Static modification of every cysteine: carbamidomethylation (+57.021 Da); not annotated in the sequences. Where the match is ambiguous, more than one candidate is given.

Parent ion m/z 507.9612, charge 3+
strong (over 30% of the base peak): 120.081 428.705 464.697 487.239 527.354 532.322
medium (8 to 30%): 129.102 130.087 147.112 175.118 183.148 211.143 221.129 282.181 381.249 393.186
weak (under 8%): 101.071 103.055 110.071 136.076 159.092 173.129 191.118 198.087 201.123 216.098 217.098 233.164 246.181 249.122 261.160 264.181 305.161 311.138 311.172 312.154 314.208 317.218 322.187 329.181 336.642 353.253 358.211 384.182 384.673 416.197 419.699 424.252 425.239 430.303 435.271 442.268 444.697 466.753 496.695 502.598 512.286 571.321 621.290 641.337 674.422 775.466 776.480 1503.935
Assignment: QSLLFSATFPLAVK - very strong
PTMs: none
Chemical formula: C73H116N16O19
Error: +1.0 ppm
Explained intensity: 43%
Bond coverage: 10 of 13
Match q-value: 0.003
Precursor neutral mass: 1520.862 Da
Order not shown by the fragments: Q1-S2, F5-A7
What each peak is:
147.112  y1
246.181  y2
317.218  y3
430.303  y4
527.354  y5
264.181  y5++
674.422  y6
775.466  y7
216.098  b2
329.181  b3
442.268  b4
129.102  y1-H2O
130.087  y1-NH3
198.087  b2-H2O
311.172  b3-H2O
312.154  b3-NH3
424.252  b4-H2O
425.239  b4-NH3
571.321  b5-H2O
101.071  a1
282.181  internal PLA
314.208  internal SLL
358.211  internal FPL
381.249  internal PLAV
120.081  imm F

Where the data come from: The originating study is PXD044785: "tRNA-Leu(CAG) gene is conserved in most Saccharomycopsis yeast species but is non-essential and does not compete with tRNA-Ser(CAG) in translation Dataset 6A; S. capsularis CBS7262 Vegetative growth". organism=Saccharomycopsis capsularis. Sample details: strain: CBS7262; material: cells; time: vegetative growth, 3 days; medium: YPD agar. Digestion: trypsin. Instrument and fragmentation method: Q Exactive, HCD.